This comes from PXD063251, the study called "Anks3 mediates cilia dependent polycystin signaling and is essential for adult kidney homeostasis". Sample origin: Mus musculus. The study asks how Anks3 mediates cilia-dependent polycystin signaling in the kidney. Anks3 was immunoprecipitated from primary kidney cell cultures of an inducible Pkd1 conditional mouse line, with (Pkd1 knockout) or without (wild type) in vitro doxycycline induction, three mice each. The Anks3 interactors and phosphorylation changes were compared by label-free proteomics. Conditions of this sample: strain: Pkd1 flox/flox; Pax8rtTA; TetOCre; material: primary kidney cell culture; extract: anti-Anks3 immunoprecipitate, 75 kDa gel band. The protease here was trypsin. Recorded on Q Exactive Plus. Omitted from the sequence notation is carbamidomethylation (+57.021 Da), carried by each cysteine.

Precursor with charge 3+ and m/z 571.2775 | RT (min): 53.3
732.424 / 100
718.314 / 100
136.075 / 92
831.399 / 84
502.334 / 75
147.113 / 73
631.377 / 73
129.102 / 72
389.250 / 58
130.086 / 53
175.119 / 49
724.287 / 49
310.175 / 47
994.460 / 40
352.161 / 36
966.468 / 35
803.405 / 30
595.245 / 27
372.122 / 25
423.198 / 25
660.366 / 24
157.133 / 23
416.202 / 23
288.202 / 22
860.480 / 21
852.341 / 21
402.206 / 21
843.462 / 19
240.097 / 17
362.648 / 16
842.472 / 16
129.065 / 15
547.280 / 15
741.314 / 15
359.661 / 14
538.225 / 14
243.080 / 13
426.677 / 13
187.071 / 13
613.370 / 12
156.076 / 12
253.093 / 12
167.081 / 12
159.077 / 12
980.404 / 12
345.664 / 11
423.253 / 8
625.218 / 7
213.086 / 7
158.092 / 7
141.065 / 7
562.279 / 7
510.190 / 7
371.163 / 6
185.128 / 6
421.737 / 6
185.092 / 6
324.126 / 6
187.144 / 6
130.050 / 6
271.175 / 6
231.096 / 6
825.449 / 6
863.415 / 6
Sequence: VDHAN[Deamidated]GEQQTEITLR (prob. 99%)
Precursor error: -3.9 ppm; Cleavages seen: 12 of 14; Species: Mus musculus; Precursor neutral mass: 1710.811 Da; Order not fixed by the main ion series: V1-H3
Peak labels:
732.424 / 100 (y6)
718.314 / 100 (?)
136.075 / 92 (?)
831.399 / 84 (?)
502.334 / 75 (y4)
147.113 / 73 (?)
631.377 / 73 (y5)
129.102 / 72 (?)
389.250 / 58 (y3)
130.086 / 53 (?)
175.119 / 49 (y1)
724.287 / 49 (b7)
310.175 / 47 (?)
994.460 / 40 (?)
352.161 / 36 (b3)
966.468 / 35 (?)
803.405 / 30 (?)
595.245 / 27 (b6)
372.122 / 25 (?)
423.198 / 25 (b4)
660.366 / 24 (?)
157.133 / 23 (?)
416.202 / 23 (?)
288.202 / 22 (y2)
860.480 / 21 (y7)
852.341 / 21 (b8)
402.206 / 21 (?)
843.462 / 19 (y7-17)
240.097 / 17 (?)
362.648 / 16 (b7(2+))
842.472 / 16 (y7-18)
129.065 / 15 (?)
547.280 / 15 (?)
741.314 / 15 (?)
359.661 / 14 (?)
538.225 / 14 (b5)
243.080 / 13 (?)
426.677 / 13 (b8(2+))
187.071 / 13 (int. AN[Deamidated])
613.370 / 12 (y5-18)
156.076 / 12 (?)
253.093 / 12 (int. DH)
167.081 / 12 (?)
159.077 / 12 (int. AN[Deamidated]-28)
980.404 / 12 (b9)
345.664 / 11 (?)
423.253 / 8 (?)
625.218 / 7 (?)
213.086 / 7 (int. TE-18)
158.092 / 7 (y1-17)
141.065 / 7 (?)
562.279 / 7 (?)
510.190 / 7 (?)
371.163 / 6 (?)
185.128 / 6 (?)
421.737 / 6 (y7-18(2+))
185.092 / 6 (?)
324.126 / 6 (?)
187.144 / 6 (?)
130.050 / 6 (?)
271.175 / 6 (y2-17)
231.096 / 6 (int. TE)
825.449 / 6 (?)
863.415 / 6 (?)